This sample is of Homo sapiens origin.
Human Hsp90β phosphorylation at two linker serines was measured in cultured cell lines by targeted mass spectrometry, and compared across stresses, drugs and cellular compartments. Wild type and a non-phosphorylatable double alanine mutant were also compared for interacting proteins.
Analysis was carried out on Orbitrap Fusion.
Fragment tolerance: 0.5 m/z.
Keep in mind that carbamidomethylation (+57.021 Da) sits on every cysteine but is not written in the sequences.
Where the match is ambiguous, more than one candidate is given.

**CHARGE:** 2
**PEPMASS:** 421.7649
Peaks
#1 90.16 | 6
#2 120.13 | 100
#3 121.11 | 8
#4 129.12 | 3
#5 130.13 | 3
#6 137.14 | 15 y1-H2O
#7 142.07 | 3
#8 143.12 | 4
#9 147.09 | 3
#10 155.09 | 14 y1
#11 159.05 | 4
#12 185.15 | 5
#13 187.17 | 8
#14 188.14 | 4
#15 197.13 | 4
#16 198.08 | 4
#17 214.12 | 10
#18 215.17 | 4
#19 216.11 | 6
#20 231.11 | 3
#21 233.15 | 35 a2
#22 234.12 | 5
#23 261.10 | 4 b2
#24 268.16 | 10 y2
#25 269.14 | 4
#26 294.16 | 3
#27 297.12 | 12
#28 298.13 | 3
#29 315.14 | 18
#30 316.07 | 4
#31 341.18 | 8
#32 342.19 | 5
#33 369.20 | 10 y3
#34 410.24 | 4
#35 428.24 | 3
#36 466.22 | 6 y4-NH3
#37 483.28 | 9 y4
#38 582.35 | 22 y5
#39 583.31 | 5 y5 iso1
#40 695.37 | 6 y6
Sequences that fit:
* FIVNTLK(+8.01) (good)
Mods: a heavy SILAC label on K7 | Elemental formula: C34[13C]6H67N7[15N]2O10 | Theoretical neutral mass: 841.5153 Da | Error: -0.0 ppm | Bond coverage: 6 of 6 | Observed mass: 841.515 Da